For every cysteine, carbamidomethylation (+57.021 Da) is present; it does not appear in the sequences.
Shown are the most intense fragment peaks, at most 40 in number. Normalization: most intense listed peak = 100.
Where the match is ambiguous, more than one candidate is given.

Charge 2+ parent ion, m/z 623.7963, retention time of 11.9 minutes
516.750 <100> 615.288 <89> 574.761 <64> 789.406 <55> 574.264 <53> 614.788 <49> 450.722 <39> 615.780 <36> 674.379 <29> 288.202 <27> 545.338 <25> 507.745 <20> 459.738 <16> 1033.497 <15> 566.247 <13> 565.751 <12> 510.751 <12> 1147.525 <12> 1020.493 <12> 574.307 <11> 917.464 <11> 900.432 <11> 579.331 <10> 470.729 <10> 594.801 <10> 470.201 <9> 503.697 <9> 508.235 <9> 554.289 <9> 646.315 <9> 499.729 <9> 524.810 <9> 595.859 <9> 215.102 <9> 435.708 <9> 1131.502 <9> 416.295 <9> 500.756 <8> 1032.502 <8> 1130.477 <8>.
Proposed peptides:
* VDDQDEEKIR | very high, 99%
PTMs: none
Calculated mass: 1245.5837 Da
Precursor error: -4.5 ppm
Bonds covered: 8 of 9
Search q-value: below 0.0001
Source protein: Adenylate kinase (adk_2, A0AAC9CZL4)
Position in protein: 135-144
Neutral mass: 1245.578 Da
Ion assignments: y2+ = 288.202, y3+ = 416.295, y4+ = 545.338, y5+ = 674.379, y6+ = 789.406, y7+ = 917.464, y8+ = 1032.502, y8++ = 516.750, y9+ = 1147.525, y9++ = 574.264, b2+ = 215.102, y7-NH3+ = 900.432, y7-NH3++ = 450.722, y8-H2O++ = 507.745, y8-NH3++ = 508.235, y9-NH3+ = 1130.477, y9-NH3++ = 565.751, prec-H2O++ = 614.788, prec-NH3++ = 615.288, y9++ isotope = 574.761

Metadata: The biological material was derived from Flavobacterium sp. F52. Whole-cell proteomics of Flavobacterium strains grown on xyloglucan versus glucose as sole carbon source to identify the machinery for xyloglucan utilisation. Triplicate cultures were compared by label-free quantification, revealing an induced polysaccharide utilisation locus (XyGUL). The sample: material: whole cells; medium: minimal A medium with glucose. Proteolytic enzyme: trypsin. Note that the instrument was Orbitrap Fusion.